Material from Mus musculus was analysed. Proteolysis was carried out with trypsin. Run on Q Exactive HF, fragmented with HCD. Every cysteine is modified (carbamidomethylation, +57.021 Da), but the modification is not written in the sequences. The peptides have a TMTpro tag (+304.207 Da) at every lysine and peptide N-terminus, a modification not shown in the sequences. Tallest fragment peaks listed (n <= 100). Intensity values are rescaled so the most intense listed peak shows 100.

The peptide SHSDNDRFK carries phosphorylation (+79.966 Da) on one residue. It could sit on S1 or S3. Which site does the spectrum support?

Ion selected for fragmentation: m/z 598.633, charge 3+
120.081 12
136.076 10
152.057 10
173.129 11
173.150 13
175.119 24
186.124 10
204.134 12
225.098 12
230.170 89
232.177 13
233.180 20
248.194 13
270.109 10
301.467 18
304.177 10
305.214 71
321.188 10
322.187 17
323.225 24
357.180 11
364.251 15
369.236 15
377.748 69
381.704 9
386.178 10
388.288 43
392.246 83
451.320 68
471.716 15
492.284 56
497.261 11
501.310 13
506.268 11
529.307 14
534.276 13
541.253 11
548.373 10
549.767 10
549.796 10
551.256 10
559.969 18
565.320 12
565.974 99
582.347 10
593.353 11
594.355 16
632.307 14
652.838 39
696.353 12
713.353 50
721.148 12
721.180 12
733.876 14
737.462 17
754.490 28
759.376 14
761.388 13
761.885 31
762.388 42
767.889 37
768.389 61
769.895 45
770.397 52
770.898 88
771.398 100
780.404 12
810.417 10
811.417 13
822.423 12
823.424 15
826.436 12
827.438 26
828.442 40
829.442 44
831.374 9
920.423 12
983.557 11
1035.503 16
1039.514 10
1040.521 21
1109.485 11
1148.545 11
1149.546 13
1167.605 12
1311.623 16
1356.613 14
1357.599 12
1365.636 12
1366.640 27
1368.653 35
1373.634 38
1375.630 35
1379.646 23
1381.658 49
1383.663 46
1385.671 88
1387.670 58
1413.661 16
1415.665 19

It is on S3, making the peptide SHS(+79.97)DNDRFK. b1 at 392.246 and b2 at 529.307: consistent with S3, not with S1.

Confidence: 0.99
Explained peaks: y1 = 451.320; y3 = 754.490; y3++ = 377.748; y5 = 983.557; y5++ = 492.284; y6++ = 549.796; b1 = 392.246; b2 = 529.307; y3-NH3 = 737.462; y3-NH3++ = 369.236; y7-H3PO4 = 1167.605; y8-H3PO4++ = 652.838; b4-H3PO4 = 713.353; b4-H3PO4++ = 357.180; b6-H3PO4++ = 471.716; b7-H3PO4++ = 549.767; a1 = 364.251; a2 = 501.310; prec-H3PO4+++ = 565.974; int(NDR) = 386.178; F immonium = 120.081; whole tag = 305.214